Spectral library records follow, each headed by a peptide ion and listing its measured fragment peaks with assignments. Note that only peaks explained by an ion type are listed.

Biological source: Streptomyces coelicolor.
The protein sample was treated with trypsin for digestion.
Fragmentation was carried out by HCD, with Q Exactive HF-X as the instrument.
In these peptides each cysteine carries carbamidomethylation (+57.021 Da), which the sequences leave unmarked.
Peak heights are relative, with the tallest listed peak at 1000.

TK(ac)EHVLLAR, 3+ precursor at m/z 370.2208
```
[110.072,395] immonium H
[112.087,33] immonium R-NH3
[126.091,761] immonium K(ac)-NH3
[157.134,45] internal LA-CO
[158.092,89] y1-NH3
[175.119,406] y1
[185.128,42] internal LA
[185.165,64] internal VL-CO
[199.180,52] internal LL-CO
[209.141,79] internal HV-CO
[213.160,34] internal VL
[227.175,35] internal LL
[229.129,128] y2-NH3
[237.135,58] internal HV
[239.114,65] internal EH-CO
[246.155,249] y2
[249.098,307] internal EH-H2O
[267.108,242] internal EH
[269.634,89] b4++
[272.160,171] b2
[282.145,35] internal K(ac)E-H2O
[300.156,34] internal K(ac)E
[342.213,60] y3-NH3
[348.167,85] internal EHV-H2O
[354.729,306] y6++
[359.239,610] y3
[366.175,84] internal EHV
[401.202,116] b3
[410.246,112] y7-H2O++
[419.253,63] y7++
[437.214,116] internal K(ac)EH
[455.298,53] y4-NH3
[472.324,1000] y4
[504.303,268] y8++
[510.266,119] a4
[520.250,90] b4-H2O
[536.280,37] internal K(ac)EHV
[538.260,310] b4
[571.392,549] y5
[609.335,35] a5
[637.329,62] b5
[708.452,151] y6
[837.500,54] y7
```
Estimated probability: 99%